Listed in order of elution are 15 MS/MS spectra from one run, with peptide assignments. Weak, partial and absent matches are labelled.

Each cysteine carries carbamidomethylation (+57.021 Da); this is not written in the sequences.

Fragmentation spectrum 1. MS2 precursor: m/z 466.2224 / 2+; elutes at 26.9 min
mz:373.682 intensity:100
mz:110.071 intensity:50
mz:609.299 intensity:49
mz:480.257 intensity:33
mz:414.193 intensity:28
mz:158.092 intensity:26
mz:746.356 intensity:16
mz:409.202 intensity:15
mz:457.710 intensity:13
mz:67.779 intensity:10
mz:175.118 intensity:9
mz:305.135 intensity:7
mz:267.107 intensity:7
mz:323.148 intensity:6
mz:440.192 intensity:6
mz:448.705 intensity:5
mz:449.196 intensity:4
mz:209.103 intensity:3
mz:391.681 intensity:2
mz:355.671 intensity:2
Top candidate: NAHEAYAR
Estimated probability: 95%
Also possible: none
Identified fragments:
mz,ion
110.07,imm H
158.09,a2
175.12,y1
209.10,int. AH
267.11,int. HE
305.14,b3-H2O
323.15,b3
373.68,y6 2+
409.20,y7 2+
457.71,precursor-NH3 2+
480.26,y4
609.30,y5
746.36,y6

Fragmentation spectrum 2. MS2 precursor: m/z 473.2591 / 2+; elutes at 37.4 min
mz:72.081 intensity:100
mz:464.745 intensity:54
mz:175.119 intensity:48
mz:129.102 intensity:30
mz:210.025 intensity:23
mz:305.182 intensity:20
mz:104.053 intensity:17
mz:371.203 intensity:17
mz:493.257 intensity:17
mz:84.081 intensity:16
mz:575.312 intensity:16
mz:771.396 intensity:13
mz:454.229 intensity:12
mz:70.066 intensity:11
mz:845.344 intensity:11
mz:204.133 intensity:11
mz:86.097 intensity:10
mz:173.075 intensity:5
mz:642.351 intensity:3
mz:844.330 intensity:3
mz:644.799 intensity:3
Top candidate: RVDSALER
Estimated probability: 45%
Also possible: none
Identified fragments:
mz,ion
72.08,imm V
86.10,imm L/I
175.12,y1
371.20,b3
464.75,precursor-NH3 2+
575.31,y5
642.35,b6
771.40,b7

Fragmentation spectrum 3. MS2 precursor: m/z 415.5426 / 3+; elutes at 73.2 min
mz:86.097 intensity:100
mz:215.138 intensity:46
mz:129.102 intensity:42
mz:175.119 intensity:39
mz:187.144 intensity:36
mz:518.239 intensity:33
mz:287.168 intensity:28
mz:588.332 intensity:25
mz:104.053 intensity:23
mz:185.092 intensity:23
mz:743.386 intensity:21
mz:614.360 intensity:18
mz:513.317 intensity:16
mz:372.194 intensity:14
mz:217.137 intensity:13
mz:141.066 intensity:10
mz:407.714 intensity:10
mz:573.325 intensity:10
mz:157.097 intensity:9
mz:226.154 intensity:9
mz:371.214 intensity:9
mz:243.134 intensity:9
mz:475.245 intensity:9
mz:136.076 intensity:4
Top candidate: no reliable match

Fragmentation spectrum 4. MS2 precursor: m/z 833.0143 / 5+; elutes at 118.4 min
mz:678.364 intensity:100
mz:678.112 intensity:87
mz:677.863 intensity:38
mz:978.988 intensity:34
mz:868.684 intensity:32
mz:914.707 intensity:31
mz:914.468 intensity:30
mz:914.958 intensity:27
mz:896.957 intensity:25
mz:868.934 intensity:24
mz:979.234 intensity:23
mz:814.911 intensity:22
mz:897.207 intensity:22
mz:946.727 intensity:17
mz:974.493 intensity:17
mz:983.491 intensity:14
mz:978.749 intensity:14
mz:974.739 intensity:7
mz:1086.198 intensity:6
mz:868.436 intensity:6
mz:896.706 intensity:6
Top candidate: no reliable match

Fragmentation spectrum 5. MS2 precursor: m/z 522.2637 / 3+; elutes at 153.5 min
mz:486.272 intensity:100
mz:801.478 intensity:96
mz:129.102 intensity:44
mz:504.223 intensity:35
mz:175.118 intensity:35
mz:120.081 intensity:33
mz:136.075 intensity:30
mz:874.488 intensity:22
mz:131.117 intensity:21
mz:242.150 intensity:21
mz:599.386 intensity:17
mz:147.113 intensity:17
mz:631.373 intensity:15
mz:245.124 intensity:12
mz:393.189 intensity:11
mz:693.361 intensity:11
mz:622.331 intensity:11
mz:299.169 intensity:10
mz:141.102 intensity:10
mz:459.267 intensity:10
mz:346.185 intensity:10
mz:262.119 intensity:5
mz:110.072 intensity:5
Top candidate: QSVDTPMIAYIGNR
Estimated probability: 60%
Also possible: QAVDTPM(ox)IAYIGNR, probability 30%
Identified fragments, taking the likeliest candidate:
mz,ion
136.08,imm Y
175.12,y1
346.19,y3
459.27,y4
622.33,y5
693.36,y6

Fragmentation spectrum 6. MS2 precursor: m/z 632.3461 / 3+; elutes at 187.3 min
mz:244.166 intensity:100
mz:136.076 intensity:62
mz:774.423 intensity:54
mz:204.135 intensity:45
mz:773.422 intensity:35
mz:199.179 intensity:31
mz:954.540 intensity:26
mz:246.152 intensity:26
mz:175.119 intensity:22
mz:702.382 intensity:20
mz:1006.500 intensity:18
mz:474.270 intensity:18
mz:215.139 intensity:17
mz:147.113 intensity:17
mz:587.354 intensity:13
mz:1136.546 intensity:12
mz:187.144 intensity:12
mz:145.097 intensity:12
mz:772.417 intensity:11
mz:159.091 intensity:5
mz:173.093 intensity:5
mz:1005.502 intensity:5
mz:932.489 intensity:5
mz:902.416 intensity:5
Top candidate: TAADVIELQGPNVILDAR
Estimated probability: 90%
Also possible: none
Identified fragments:
mz,ion
145.10,a2
173.09,b2
175.12,y1
246.15,y2
474.27,y4
587.35,y5
954.54,y9

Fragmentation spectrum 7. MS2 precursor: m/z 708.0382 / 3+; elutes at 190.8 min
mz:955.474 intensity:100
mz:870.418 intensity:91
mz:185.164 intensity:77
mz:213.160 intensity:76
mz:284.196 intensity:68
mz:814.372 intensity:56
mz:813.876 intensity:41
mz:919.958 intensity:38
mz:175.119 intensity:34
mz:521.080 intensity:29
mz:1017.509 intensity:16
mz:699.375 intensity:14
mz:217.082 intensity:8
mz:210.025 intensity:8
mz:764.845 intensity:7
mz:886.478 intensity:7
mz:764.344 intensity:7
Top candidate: VLAVIVAVEERGDYMNTSR
Estimated probability: 90%
Also possible: none
Identified fragments:
mz,ion
175.12,y1
185.16,a2
213.16,b2
284.20,b3
764.34,y13 2+
764.85,y13 2+ isotope
813.88,y14 2+
814.37,y14 2+ isotope
870.42,y15 2+
919.96,y16 2+
955.47,y17 2+

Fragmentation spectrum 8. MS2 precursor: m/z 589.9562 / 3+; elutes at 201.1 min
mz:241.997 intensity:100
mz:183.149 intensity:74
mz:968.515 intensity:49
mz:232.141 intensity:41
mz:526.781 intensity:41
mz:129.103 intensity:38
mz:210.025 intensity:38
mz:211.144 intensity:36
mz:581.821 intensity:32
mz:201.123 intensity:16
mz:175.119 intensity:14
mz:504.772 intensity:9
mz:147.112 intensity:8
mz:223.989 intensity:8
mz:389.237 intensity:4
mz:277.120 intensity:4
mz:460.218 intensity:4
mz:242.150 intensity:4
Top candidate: no peptide assigned

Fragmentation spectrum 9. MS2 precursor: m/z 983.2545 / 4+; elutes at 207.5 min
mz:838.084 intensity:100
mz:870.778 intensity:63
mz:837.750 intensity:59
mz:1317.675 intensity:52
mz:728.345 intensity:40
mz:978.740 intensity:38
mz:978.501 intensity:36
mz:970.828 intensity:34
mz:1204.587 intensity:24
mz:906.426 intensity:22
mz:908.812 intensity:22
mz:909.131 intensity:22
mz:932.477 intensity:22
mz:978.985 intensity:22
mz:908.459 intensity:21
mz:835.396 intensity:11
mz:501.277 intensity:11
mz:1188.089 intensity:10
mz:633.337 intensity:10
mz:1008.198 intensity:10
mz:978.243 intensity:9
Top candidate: unidentified

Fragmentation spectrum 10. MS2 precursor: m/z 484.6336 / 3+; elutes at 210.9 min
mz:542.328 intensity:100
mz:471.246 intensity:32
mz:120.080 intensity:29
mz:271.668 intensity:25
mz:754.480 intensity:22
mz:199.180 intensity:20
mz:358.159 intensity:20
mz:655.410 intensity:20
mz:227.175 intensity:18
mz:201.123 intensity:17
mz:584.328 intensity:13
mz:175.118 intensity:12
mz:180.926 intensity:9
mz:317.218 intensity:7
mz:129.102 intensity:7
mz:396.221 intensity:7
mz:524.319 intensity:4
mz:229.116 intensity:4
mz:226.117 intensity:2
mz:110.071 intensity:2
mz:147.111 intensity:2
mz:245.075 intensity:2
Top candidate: unidentified

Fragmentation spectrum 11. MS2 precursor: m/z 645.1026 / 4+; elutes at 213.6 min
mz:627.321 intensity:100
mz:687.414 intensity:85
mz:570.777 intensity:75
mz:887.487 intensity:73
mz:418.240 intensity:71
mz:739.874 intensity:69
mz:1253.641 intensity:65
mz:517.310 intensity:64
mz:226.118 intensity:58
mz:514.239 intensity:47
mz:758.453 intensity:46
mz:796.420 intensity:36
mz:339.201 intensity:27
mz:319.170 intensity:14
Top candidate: HRYEVNNNLLPQLVEAGLVVSGR
Estimated probability: 95%
Also possible: none
Identified fragments:
mz,ion
226.12,int. PQ
319.17,y3
339.20,int. LPQ
418.24,y4
514.24,b8 2+
517.31,y5
570.78,b9 2+
627.32,b10 2+
687.41,y7
739.87,b12 2+
758.45,y8
796.42,b13 2+
887.49,y9
1253.64,b10

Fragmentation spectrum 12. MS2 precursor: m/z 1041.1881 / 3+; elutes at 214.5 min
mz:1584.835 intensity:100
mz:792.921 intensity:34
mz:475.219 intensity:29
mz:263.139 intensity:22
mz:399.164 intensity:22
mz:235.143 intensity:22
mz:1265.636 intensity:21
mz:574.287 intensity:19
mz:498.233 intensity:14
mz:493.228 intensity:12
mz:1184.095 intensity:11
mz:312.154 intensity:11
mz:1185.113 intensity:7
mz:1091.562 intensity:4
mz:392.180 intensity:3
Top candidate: YVETVYGEVPDWVPLEENGVKFEAPVR
Estimated probability: 60%
Also possible: none
Identified fragments:
mz,ion
235.14,a2
263.14,b2
312.15,int. VPD
392.18,b3
399.16,int. PDW
475.22,b4-H2O
493.23,b4
498.23,int. VPDW
574.29,b5-H2O
792.92,y14 2+
1184.10,y21 2+
1265.64,y22 2+
1584.84,y14

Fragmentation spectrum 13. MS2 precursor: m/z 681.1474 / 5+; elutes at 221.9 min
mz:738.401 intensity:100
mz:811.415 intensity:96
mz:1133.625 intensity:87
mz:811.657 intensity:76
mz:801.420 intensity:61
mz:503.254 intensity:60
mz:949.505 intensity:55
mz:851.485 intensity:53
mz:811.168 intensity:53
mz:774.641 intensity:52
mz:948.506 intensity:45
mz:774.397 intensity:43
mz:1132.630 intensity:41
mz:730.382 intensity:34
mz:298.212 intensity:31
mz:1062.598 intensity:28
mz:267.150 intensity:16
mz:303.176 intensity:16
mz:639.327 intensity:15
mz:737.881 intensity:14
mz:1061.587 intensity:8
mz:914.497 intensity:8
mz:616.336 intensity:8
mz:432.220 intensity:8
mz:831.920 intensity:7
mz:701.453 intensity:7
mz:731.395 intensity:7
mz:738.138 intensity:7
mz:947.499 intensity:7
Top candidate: not identified

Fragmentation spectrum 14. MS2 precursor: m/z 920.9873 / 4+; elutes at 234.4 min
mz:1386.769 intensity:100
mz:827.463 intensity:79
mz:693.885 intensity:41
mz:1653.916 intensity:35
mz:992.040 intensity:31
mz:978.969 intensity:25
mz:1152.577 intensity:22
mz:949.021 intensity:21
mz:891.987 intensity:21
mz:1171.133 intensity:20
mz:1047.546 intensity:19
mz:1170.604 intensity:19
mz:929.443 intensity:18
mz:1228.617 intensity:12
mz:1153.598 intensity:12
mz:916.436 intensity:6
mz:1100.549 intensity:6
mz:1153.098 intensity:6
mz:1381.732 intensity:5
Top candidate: EMPKVTQQSAQLTQQSLEPAVPVVNKLLEDMTK
Estimated probability: 60%
Also possible: none
Identified fragments:
mz,ion
693.89,y12 2+
827.46,y15 2+
891.99,y16 2+
992.04,y18 2+
1047.55,y19-NH3 2+
1100.55,b10
1170.60,y21 2+
1228.62,b11
1386.77,y12
1653.92,y15

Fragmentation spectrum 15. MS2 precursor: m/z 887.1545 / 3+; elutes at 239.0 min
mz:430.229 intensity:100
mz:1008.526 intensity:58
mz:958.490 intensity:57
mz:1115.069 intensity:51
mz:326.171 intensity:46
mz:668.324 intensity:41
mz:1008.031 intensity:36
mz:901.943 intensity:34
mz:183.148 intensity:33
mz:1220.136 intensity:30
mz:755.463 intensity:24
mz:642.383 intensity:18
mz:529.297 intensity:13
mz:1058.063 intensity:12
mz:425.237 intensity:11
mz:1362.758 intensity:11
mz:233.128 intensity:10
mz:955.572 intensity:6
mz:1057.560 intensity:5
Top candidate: unidentified

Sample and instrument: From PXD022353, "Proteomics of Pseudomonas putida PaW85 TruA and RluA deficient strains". In terms of species, the sample is from Pseudomonas putida KT2440. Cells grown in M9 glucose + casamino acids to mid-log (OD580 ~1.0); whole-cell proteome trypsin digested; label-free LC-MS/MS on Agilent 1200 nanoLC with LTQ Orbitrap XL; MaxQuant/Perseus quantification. The sample: strain: PaW85 (KT2440 isogenic); material: whole cells; genotype: truA deletion; medium: M9 glucose + casamino acids; time: mid-log phase. The peptides result from digestion with trypsin. Source instrument: LTQ Orbitrap XL.